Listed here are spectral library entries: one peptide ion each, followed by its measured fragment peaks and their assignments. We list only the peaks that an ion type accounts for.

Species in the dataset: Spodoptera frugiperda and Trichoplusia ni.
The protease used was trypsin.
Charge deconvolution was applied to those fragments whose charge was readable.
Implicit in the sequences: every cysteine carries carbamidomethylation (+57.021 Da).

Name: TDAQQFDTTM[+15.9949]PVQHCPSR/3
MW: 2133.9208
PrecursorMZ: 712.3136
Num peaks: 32
110.072 5 H immonium
120.081 10 F immonium
159.077 4 internal DA-28
175.119 9 y1
187.072 5 internal DA
189.087 12 a2
200.103 22 internal AQ
217.082 47 b2
257.124 7 internal QQ
263.103 5 internal FD
270.108 5 b3-18
288.119 14 b3
325.187 8 internal PVQ
328.161 5 internal AQQ
359.204 25 y3
398.166 4 b4-18
416.177 7 b4
519.234 21 y4
656.290 24 y5
784.351 24 y6
963.451 5 y8-17
980.473 100 y8
1063.512 20 y9-64
1127.509 9 y9
1164.560 5 y10-64
1228.556 6 y10
1265.603 12 y11-64
1329.603 6 y11
1380.632 14 y12-64
1444.632 7 y12
1527.697 12 y13-64
1591.701 8 y13
ID confidence: 0.99

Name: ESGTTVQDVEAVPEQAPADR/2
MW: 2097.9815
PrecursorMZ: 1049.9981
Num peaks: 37
175.119 18 y1
201.124 2 internal TV
228.134 2 internal VQ
244.093 3 internal QD
300.156 2 internal VEA
311.135 4 internal EQA-18
329.146 4 internal EQA
343.161 4 internal VQD
355.161 2 internal PEQ
357.140 5 b4-18
426.197 4 internal PEQA
441.210 3 y4-17
444.210 2 internal TVQD
458.186 4 b5-18
458.237 16 y4
472.206 3 internal QDVE
511.259 2 y5-18
529.271 9 y5
557.257 7 b6-18
575.270 2 b6
640.312 1 y6-17
657.332 8 y6
685.315 2 b7-18
786.370 2 y7
800.341 3 b8-18
866.404 4 y8-17
883.427 100 y8
899.409 3 b9-18
982.496 14 y9
1053.533 18 y10
1164.559 3 y11-18
1182.576 23 y11
1281.644 13 y12
1396.671 16 y13
1507.706 9 y14-17
1524.728 15 y14
1623.798 5 y15
ID confidence: 0.99

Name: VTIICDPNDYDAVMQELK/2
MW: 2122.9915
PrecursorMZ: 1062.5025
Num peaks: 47
129.102 4 y1-18
130.086 3 y1-17
133.043 6 C(cam) immonium
147.113 6 y1
173.129 7 a2
183.113 19 b2-18
187.144 5 internal TI-28
199.181 16 internal II-28
201.123 23 b2
212.103 5 internal PN
215.139 10 internal TI
227.175 7 internal II
246.127 2 internal IC-28
258.109 3 internal QE
260.106 7 internal MQ
260.197 9 y2
274.122 8 internal IC
276.065 17 internal CD
296.197 100 b3-18
314.207 19 b3
327.130 12 internal DPN
328.223 5 internal TII
371.230 6 y3-18
387.207 2 internal IIC
389.149 21 internal ICD
389.236 5 y3
399.297 8 a4
427.292 6 b4
442.156 3 internal DPND
490.195 4 internal PNDY
499.288 2 y4-18
500.273 5 y4-17
502.232 4 internal IICD
517.299 7 y4
605.220 9 internal PNDYD
648.339 24 y5
676.257 5 internal PNDYDA
818.444 12 y7
933.471 7 y8
1096.534 7 y9
1211.561 4 y10
1325.604 3 y11
1405.635 2 y12-17
1422.656 35 y12
1537.683 6 y13
1680.689 2 y14-17
1697.715 5 y14
ID confidence: 0.99